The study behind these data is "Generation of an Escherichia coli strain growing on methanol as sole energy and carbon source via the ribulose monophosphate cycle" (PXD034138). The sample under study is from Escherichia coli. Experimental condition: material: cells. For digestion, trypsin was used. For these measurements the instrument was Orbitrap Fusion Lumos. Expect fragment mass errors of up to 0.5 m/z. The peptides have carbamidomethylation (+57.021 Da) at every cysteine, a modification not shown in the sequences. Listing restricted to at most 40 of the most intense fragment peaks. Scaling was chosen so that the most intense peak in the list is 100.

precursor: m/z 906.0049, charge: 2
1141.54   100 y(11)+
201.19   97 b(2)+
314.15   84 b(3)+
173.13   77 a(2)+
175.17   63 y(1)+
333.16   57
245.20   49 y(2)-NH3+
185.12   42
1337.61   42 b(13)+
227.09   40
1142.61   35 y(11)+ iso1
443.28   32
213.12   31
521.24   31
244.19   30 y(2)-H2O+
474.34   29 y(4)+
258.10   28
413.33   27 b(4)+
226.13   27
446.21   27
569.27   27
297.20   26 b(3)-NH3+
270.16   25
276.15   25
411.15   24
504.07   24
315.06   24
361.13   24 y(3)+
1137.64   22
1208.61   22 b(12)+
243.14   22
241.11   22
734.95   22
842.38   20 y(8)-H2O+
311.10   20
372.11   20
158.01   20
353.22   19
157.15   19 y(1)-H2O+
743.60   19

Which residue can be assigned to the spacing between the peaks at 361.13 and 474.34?
Between the peaks lies a gap of 113.21, matching leucine or isoleucine (L/I), for which the residue mass is 113.08.

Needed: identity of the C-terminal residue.
R = arginine.

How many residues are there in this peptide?
Residue count: 17.

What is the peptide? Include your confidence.
SILVTRPSPAGEELVSR, probability 99%

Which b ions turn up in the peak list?
b2, b3, b4, b12 and b13.

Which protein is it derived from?
Uroporphyrinogen-III synthase (hemD, P09126), residues 2 to 18.